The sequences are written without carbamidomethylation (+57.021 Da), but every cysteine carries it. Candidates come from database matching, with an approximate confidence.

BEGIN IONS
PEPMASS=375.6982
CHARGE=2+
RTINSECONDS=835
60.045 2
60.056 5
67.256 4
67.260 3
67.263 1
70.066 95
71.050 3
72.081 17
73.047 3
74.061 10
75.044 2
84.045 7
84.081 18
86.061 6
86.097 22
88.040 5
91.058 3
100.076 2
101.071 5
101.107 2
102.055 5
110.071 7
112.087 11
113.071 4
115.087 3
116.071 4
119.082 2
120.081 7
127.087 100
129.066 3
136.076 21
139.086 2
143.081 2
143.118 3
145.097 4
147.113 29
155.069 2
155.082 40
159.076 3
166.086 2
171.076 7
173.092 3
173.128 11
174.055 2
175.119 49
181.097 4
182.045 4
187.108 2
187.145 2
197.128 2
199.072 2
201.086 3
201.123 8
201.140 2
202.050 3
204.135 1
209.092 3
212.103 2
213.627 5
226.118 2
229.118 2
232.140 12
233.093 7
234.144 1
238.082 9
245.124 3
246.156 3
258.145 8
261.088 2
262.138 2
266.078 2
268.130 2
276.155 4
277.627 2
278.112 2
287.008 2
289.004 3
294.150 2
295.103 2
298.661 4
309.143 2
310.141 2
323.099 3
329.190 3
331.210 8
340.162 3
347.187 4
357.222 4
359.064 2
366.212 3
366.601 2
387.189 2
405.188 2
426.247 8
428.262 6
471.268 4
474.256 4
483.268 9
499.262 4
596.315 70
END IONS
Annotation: y1 = 175.119, y2 = 232.140, y3 = 329.190, y4 = 426.247, y4++ = 213.627, y5 = 483.268, y6 = 596.315, y6++ = 298.661, y7++ = 347.187, b2 = 155.082, b3 = 268.130, a2 = 127.087, P[+15.9949]G-CO internal = 143.081, P[+15.9949]G internal = 171.076, imm. P = 70.066, imm. R-NH3 = 112.087
Interpretation: GPP[+15.9949]GPPGR
Confidence: high
Modifications: oxidation on P3
Formula: C32H51N11O10
Precursor error: -0.3 ppm
Intensity explained: 52%
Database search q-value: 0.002
Precursor neutral mass: 749.382 Da

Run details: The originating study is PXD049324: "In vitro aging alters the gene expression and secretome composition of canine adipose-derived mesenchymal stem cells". Biological source: Canis lupus familiaris. Sample details: strain: adipose-derived mesenchymal stem cells; material: secretome (conditioned culture medium); health: healthy donor; medium: serum-free DMEM low glucose, 48 h; extract: TCA/deoxycholate protein precipitation, trypsin digest. Digestion enzyme: trypsin. These spectra were measured on Q Exactive Plus.